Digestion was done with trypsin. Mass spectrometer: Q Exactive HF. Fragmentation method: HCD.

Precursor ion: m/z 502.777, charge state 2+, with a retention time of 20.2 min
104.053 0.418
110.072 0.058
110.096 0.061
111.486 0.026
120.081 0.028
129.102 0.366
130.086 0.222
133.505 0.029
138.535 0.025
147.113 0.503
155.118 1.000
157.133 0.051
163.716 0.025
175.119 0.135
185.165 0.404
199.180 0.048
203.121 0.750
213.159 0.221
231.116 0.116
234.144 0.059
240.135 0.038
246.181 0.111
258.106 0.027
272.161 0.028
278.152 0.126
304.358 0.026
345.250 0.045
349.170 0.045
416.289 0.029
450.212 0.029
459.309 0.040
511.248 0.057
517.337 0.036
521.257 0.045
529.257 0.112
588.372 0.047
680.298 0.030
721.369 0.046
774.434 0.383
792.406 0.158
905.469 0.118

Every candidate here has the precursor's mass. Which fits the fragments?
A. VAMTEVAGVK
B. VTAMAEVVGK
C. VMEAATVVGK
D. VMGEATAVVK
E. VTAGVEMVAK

Candidate D: VMGEATAVVK.

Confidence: 99%
Peaks accounted for: y1 = 147.113 | y2 = 246.181 | y3 = 345.250 | y4 = 416.289 | y5 = 517.337 | y6 = 588.372 | y8 = 774.434 | y9 = 905.469 | b2 = 231.116 | y1-H2O = 129.102 | y1-NH3 = 130.086 | a2 = 203.121 | int. GEA = 258.106 | int. TAV = 272.161 | immonium M = 104.053